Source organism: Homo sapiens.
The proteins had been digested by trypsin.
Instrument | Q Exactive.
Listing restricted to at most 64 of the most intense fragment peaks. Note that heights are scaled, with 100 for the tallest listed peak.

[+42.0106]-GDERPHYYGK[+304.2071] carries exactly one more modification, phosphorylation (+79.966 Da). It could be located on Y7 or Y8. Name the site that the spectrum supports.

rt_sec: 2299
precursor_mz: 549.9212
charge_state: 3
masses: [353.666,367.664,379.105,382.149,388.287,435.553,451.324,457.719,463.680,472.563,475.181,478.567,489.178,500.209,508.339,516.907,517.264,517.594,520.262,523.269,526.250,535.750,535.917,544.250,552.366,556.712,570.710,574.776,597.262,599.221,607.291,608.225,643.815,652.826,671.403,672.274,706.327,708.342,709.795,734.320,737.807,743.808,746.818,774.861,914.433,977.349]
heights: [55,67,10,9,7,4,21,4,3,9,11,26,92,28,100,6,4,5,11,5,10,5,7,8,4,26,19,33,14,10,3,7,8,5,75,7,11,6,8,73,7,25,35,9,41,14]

What is seen for b(7)^2+ at 489.178, y(3) at 671.403 and b(7) at 977.349 fits Y7 and does not fit Y8. Y7 bears the modification, and the peptide is [+42.0106]-GDERPHY[+79.9663]YGK[+304.2071].

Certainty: firm, 99%
Peak identities:
b(6)^2+ 367.664
y(7)^3+ 435.553
y(1) 451.324
y(4)^2+ 457.719
y(8)^3+ 478.567
b(7)^2+ 489.178
b(4) 500.209
y(2) 508.339
y(9)^3+ 516.907
precursor-98^3+ 517.264
precursor-98^3+ isotope 517.594
int(ERPH) 520.262
y(5)^2+ 526.250
precursor-17^3+ 544.250
b(8)^2+ 570.710
y(6)^2+ 574.776
b(5) 597.262
b(9)^2+ 599.221
y(7)^2+ 652.826
y(3) 671.403
a(6) 706.327
y(8)-18^2+ 708.342
b(6) 734.320
y(9)^2+ 774.861
y(4) 914.433
b(7) 977.349